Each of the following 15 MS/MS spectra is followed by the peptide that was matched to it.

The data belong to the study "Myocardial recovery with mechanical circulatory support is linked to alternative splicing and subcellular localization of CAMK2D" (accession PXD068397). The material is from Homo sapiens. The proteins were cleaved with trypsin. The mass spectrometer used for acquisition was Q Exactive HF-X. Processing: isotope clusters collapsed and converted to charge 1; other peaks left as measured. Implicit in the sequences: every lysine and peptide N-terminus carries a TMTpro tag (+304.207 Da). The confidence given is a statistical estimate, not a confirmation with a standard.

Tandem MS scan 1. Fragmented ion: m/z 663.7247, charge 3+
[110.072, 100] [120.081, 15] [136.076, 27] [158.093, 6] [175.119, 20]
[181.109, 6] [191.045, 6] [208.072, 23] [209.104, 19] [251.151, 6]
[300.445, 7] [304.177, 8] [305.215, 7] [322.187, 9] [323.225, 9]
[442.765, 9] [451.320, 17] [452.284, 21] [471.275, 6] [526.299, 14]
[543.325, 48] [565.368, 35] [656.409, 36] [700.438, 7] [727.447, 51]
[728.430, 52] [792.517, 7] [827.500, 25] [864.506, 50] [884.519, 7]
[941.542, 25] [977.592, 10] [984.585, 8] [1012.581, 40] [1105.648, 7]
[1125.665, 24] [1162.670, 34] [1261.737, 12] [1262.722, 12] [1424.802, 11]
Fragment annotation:
y1	175.12
y5	543.33
y6	656.41
y7	727.45
y8	864.51
y9	977.59
y11	1105.65
y12	1162.67
y13	1261.74
y14	1424.80
b1	452.28
b2	565.37
b3	728.43
b4	827.50
b5	884.52
b6	941.54
b7	1012.58
b8	1125.67
b9	1262.72
y1-NH3	158.09
y5-NH3	526.30
a3	700.44
a7	984.59
HA-CO internal	181.11
HA internal	209.10
LH internal	251.15
ALH internal	322.19
H immonium	110.07
F immonium	120.08
Y immonium	136.08
intact tag	305.22
Candidate peptides:
  FLYVGGALHALPTGLR (0.99)

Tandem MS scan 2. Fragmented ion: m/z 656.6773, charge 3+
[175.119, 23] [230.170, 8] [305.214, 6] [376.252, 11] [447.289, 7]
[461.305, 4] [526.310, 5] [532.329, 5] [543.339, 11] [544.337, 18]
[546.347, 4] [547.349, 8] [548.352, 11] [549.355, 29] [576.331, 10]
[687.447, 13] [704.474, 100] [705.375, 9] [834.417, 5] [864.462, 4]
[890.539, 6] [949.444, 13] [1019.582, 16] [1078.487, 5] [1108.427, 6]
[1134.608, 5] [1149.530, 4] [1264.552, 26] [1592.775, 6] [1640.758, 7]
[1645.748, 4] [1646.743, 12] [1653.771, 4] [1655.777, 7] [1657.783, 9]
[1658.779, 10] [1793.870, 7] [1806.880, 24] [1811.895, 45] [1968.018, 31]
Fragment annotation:
y1	175.12
y3	704.47
y5	890.54
y6	1019.58
y7	1134.61
y11	1592.78
b1	376.25
b2	447.29
b3	576.33
b4	705.38
b5	834.42
b6	949.44
b7	1078.49
b8	1149.53
b9	1264.55
y3-NH3	687.45
precursor	1968.02
intact tag	305.21
Candidate peptides:
  AAEEEDEADPKR (0.99)

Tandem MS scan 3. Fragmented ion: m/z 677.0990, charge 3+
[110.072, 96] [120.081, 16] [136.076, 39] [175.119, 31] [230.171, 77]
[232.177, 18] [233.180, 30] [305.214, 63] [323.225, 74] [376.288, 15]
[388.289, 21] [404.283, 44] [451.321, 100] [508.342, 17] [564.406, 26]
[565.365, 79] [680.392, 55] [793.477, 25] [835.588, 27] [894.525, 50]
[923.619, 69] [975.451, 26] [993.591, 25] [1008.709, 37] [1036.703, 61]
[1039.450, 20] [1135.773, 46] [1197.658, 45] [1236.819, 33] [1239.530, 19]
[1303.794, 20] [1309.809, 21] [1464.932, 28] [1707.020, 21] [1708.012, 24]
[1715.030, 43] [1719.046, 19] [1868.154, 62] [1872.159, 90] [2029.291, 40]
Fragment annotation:
y1	451.32
y2	508.34
y3	565.37
y4	680.39
y5	793.48
y6	894.53
y7	993.59
b1	404.28
b3	923.62
b4	1036.70
b5	1135.77
b6	1236.82
b8	1464.93
a1	376.29
a4	1008.71
precursor	2029.29
intact tag	305.21
Candidate peptides:
  VKSIVTLDGGK (0.99)

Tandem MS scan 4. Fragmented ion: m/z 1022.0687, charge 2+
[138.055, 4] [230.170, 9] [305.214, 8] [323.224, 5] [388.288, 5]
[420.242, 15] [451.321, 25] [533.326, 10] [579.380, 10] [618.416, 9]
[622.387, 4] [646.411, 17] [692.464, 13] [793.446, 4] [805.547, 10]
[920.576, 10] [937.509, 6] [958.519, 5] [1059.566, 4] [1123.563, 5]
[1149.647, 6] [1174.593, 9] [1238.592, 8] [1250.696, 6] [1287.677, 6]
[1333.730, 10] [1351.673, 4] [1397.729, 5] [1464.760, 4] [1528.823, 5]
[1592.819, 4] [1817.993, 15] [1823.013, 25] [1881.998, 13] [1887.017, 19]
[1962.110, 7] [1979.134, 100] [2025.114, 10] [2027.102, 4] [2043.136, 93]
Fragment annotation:
y1	451.32
y2	579.38
y3	692.46
y4	805.55
y5	920.58
y7	1149.65
y8	1250.70
y9	1397.73
b1	420.24
b2	533.33
b3	646.41
b4	793.45
b7	1123.56
b8	1238.59
b9	1351.67
b10	1464.76
b11	1592.82
y9-CH4SO	1333.73
b7-CH4SO	1059.57
b8-CH4SO	1174.59
b9-CH4SO	1287.68
b11-CH4SO	1528.82
a3	618.42
precursor	2043.14
intact tag	305.21
Candidate peptides:
  DLIM[Oxidation]TNDDILQK (0.99)

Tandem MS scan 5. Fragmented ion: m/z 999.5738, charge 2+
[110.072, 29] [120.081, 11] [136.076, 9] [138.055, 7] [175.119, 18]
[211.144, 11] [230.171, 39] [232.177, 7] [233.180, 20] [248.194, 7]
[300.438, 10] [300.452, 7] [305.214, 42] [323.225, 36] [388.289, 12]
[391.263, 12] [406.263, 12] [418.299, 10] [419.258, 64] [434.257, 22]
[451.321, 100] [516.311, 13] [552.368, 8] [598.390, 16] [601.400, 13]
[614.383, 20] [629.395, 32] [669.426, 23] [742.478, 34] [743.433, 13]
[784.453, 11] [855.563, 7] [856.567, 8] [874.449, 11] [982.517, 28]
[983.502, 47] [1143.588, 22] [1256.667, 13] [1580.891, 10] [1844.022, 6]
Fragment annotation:
y1	451.32
y2	598.39
y3	669.43
y4	784.45
y7	1143.59
y8	1256.67
b1	419.26
b2	516.31
b3	629.40
b4	742.48
b5	855.56
a1	391.26
a3	601.40
PL internal	211.14
F immonium	120.08
intact tag	305.21
Candidate peptides:
  NPLLITEEDAFK (0.99)

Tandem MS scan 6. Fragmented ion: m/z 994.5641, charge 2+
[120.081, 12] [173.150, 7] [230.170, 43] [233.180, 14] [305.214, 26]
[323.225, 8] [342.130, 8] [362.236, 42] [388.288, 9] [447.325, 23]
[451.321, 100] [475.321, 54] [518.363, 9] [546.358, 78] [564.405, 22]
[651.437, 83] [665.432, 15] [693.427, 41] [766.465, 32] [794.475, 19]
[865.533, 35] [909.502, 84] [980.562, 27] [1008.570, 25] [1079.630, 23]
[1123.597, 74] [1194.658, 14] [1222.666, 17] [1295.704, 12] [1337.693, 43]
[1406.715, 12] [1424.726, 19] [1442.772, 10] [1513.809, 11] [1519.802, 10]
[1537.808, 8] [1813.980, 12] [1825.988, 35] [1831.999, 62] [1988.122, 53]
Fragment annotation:
y1	451.32
y2	564.41
y3	651.44
y4	766.47
y5	865.53
y6	980.56
y7	1079.63
y8	1194.66
y9	1295.70
y10	1442.77
y11	1513.81
b1	362.24
b2	475.32
b3	546.36
b4	693.43
b5	794.48
b6	909.50
b7	1008.57
b8	1123.60
b9	1222.67
b10	1337.69
b11	1424.73
b12	1537.81
b11-H2O	1406.72
b12-H2O	1519.80
a2	447.33
a3	518.36
a4	665.43
precursor	1988.12
F immonium	120.08
intact tag	305.21
Candidate peptides:
  GLAFTDVDVDSIK (0.99)

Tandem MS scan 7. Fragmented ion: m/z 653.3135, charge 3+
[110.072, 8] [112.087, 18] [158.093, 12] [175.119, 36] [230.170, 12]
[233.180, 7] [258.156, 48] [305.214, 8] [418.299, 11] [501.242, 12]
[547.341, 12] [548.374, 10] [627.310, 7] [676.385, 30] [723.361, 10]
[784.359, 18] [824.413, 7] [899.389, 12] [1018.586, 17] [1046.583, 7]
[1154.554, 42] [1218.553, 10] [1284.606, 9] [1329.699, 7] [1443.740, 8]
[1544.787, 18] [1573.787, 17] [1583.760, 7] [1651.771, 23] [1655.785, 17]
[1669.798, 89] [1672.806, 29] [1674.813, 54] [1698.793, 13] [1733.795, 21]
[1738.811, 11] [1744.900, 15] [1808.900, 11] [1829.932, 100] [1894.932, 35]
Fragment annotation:
y1	175.12
b1	418.30
b2	547.34
b3	676.39
b6	1046.58
y1-NH3	158.09
y2-CH4SO	258.16
y4-CH4SO	501.24
y10-CH4SO	1218.55
b9-CH4SO	1329.70
b10-CH4SO	1443.74
a6	1018.59
R-NH3 immonium	112.09
intact tag	305.21
Candidate peptides:
  IEEVRDAM[Oxidation]ENEM[Oxidation]R (0.90)

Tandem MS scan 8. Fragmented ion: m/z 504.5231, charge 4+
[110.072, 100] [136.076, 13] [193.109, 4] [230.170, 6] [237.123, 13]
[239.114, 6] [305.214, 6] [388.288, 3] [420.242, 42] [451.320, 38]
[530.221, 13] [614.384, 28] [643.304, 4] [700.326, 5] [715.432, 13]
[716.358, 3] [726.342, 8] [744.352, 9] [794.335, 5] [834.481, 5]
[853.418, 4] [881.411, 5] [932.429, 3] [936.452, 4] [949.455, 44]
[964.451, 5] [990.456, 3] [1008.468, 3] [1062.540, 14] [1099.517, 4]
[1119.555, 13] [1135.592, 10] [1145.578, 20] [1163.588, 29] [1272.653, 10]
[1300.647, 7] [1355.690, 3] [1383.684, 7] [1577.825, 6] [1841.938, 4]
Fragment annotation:
y1	451.32
y2	614.38
y3	715.43
b1	420.24
b5	949.46
b6	1062.54
b7	1163.59
b8	1300.65
y4-H2O	834.48
y10-H2O	1577.83
b5-NH3	932.43
b7-H2O	1145.58
b9-H2O	1383.68
a7	1135.59
a8	1272.65
TH internal	239.11
ERED internal	530.22
H immonium	110.07
Y immonium	136.08
intact tag	305.21
Candidate peptides:
  DEREDITHTYK (0.99)

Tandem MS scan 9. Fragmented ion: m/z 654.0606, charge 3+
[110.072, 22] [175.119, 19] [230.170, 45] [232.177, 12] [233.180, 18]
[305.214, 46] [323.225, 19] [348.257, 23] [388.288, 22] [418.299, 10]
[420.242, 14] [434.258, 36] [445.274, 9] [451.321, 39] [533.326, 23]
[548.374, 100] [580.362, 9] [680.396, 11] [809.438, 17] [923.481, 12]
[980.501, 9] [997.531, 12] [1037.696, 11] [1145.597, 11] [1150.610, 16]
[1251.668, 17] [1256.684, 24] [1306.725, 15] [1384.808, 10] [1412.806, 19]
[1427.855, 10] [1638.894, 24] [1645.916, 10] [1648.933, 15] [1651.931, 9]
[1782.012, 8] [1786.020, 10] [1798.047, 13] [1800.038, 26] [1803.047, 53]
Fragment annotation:
y1	451.32
y2	548.37
y4	1037.70
y7	1427.86
b1	434.26
b2	533.33
b3	680.40
b4	809.44
b5	923.48
b6	980.50
b7	1412.81
a7	1384.81
intact tag	305.21
Candidate peptides:
  EVFENGKPK (0.99)

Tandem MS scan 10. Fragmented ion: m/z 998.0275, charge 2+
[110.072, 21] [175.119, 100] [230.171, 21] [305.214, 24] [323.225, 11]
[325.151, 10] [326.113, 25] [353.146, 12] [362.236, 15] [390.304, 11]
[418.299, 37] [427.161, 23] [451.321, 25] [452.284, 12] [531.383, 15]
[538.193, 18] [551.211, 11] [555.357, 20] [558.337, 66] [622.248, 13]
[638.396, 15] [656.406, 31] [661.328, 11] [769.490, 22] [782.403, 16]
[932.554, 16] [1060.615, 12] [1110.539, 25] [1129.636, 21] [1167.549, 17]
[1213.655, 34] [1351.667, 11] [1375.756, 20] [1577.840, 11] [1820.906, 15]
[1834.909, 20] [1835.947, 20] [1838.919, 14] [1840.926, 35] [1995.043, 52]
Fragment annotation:
y1	175.12
y5	558.34
y11	1213.66
b1	362.24
b5	782.40
b8	1110.54
precursor	1995.04
intact tag	305.21
Candidate peptides:
  GFGTDEQAIVDVVANR (0.90)

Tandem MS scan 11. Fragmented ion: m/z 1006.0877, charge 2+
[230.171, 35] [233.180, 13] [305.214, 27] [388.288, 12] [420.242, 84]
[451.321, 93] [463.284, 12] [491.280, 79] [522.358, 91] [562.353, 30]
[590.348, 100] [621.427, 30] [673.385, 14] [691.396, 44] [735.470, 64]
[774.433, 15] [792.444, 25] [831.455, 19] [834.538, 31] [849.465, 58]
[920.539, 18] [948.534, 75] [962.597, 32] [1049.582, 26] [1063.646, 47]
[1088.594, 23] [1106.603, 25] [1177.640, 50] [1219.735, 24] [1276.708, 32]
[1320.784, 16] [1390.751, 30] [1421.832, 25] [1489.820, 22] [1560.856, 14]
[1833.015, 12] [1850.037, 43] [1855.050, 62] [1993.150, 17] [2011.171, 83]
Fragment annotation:
y1	451.32
y2	522.36
y3	621.43
y4	735.47
y5	834.54
y7	962.60
y8	1063.65
y10	1219.74
y11	1320.78
y12	1421.83
b1	420.24
b2	491.28
b3	590.35
b4	691.40
b5	792.44
b6	849.47
b7	948.53
b8	1049.58
b9	1106.60
b10	1177.64
b11	1276.71
b12	1390.75
b13	1489.82
b14	1560.86
b4-H2O	673.39
b5-H2O	774.43
b6-H2O	831.46
b9-H2O	1088.59
a2	463.28
a3	562.35
a7	920.54
precursor	2011.17
intact tag	305.21
Candidate peptides:
  DAVTTGVTGAVNVAK (0.99)

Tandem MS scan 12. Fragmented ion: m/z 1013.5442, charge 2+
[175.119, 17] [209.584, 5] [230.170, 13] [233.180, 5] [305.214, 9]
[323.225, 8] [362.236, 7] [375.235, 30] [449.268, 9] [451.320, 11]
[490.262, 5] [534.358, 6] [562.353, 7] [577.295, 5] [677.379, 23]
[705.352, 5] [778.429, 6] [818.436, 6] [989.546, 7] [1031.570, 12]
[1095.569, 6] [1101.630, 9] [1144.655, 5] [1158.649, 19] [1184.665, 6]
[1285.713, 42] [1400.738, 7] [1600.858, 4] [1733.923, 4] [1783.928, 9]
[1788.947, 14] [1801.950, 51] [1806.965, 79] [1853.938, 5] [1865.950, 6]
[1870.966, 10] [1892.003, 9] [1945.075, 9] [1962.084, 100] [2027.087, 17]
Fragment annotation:
y1	175.12
y3	375.24
y4	490.26
y5	577.30
y6	705.35
y7	818.44
y10	1101.63
b1	362.24
b2	449.27
b3	562.35
b4	677.38
b5	778.43
b8	1095.57
y11-CH4SO	1184.67
y12-CH4SO	1285.71
y13-CH4SO	1400.74
y15-CH4SO	1600.86
b8-CH4SO	1031.57
b9-CH4SO	1144.66
a3	534.36
intact tag	305.21
Candidate peptides:
  GSLDTM[Oxidation]LGLLQSDLSR (0.99)

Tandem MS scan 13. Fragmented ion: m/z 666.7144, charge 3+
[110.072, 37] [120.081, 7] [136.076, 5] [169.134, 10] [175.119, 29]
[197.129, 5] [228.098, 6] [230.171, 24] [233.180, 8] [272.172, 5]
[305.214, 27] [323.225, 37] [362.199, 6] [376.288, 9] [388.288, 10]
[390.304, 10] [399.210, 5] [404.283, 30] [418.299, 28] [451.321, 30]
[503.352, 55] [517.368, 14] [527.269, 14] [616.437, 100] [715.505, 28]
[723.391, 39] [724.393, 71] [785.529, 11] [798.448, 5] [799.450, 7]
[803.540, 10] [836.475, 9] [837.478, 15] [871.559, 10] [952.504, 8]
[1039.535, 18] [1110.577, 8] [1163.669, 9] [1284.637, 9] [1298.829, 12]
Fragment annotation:
y1	175.12
y3	399.21
y4	527.27
y6	723.39
y6(2+)	362.20
y7	836.48
b1	404.28
b2	503.35
b3	616.44
b4	715.51
b6-H2O	871.56
a1	376.29
PV-CO internal	169.13
PV internal	197.13
H immonium	110.07
intact tag	305.21
Candidate peptides:
  VVLVSSASDIPVQSHR (0.99)

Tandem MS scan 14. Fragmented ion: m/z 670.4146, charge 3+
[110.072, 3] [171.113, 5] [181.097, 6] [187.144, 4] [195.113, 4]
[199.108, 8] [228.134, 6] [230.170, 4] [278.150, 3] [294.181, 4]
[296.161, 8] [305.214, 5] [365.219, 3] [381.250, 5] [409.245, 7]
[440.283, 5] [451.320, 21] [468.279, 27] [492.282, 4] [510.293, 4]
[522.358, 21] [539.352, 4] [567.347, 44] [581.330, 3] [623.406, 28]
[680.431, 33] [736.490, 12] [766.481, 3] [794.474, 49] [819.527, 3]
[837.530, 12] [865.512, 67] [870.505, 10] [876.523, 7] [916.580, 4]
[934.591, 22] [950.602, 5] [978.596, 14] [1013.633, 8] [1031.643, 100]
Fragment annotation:
y1	451.32
y2	522.36
y3	623.41
y4	736.49
y5	837.53
y6	934.59
y7	1031.64
b1	468.28
b2	567.35
b3	680.43
b4	794.47
b5	865.51
b6	978.60
y5-H2O	819.53
y6-H2O	916.58
y7-H2O	1013.63
a1	440.28
a2	539.35
a4	766.48
a6	950.60
PT-CO internal	171.11
PT-H2O internal	181.10
PP internal	195.11
PT internal	199.11
IN internal	228.13
PPT-H2O internal	278.15
PPT internal	296.16
IPPT internal	409.25
PPTLT internal	510.29
PPTLTA internal	581.33
intact tag	305.21
Candidate peptides:
  YVINAIPPTLTAK (0.99)

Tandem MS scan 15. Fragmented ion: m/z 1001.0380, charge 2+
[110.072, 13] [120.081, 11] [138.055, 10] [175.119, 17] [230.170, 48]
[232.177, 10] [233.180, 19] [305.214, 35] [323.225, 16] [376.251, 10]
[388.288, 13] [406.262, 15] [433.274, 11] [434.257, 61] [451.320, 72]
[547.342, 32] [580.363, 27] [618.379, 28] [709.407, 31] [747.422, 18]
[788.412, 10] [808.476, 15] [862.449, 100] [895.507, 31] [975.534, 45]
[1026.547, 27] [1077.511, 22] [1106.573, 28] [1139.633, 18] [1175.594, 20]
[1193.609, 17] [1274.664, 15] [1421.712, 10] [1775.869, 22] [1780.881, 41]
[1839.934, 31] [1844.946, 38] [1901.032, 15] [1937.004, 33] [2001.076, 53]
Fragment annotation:
y1	451.32
y2	580.36
y3	709.41
y4	808.48
y5	895.51
y6	1026.55
y7	1139.63
b1	434.26
b2	547.34
b3	618.38
b4	747.42
b5	862.45
b6	975.53
b7	1106.57
b8	1193.61
b10	1421.71
b8-H2O	1175.59
b9-H2O	1274.66
a1	406.26
precursor	2001.08
intact tag	305.21
Candidate peptides:
  ELAEDIMSVEEK (0.99)